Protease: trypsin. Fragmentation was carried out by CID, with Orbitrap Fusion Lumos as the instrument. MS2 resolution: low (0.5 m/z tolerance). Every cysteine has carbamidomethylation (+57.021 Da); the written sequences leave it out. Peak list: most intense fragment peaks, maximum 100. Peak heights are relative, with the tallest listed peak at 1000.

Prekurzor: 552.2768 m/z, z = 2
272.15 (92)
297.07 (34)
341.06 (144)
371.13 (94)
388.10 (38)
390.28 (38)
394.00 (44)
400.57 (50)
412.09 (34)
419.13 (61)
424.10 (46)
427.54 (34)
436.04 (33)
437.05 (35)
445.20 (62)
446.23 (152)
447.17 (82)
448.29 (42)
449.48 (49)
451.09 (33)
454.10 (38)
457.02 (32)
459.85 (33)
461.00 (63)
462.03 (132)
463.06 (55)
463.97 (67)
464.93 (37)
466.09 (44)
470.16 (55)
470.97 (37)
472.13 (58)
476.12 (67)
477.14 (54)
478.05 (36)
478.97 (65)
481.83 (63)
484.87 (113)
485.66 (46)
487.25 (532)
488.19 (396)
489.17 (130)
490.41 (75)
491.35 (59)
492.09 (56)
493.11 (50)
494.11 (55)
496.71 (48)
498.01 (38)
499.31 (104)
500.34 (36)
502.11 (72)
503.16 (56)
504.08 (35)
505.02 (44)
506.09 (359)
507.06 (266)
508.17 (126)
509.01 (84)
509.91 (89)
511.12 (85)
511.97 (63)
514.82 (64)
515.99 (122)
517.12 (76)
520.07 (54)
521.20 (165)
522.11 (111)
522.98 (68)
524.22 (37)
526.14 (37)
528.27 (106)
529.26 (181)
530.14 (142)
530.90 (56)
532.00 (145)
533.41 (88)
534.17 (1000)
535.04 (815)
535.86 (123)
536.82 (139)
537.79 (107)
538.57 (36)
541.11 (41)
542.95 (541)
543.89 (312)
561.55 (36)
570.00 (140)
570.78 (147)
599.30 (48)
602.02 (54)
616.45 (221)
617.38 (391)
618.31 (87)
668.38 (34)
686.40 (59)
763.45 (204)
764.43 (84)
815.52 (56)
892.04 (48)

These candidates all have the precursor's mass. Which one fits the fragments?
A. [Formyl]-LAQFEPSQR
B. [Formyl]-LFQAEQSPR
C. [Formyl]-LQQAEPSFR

Chosen: A ([Formyl]-LAQFEPSQR). Totals of matched b and y ions: 9 for A, 7 for B and 2 for C.

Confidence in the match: probable, 90%
Matched peaks: {"341.06": "b3", "390.28": "y3", "446.23": "y7++", "487.25": "y4", "542.95": "parent-H2O++", "616.45": "y5", "617.38": "b5", "618.31": "b5 13C", "763.45": "y6", "764.43": "y6 13C"}